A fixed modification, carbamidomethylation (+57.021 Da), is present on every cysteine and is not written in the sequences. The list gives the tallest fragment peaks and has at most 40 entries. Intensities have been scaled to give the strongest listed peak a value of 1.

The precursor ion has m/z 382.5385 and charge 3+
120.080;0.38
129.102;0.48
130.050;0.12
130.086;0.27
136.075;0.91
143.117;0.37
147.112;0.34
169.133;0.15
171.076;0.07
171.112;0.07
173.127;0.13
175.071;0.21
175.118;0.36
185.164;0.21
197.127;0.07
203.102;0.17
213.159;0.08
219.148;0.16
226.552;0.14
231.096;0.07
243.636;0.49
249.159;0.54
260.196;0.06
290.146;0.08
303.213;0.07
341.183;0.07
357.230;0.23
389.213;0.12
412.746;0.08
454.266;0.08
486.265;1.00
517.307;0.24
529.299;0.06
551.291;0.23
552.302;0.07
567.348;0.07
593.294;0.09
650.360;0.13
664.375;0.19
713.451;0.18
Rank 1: DSTEPKDLIK (prob. 50%)
Precursor neutral mass: 1144.594 Da
Ions assigned: 129.102 y1-H2O; 130.086 y1-NH3; 147.112 y1; 175.071 a2; 260.196 y2; 357.230 y6^2+; 412.746 y7-H2O^2+; 713.451 y6

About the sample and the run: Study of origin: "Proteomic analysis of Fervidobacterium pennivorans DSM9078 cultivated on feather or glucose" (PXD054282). This sample is of Fervidobacterium pennivorans DSM 9078 origin. Recorded for this sample: strain: DSM 9078; genome: CP003260. Proteolysis: trypsin. Spectrometer: Orbitrap Exploris 480.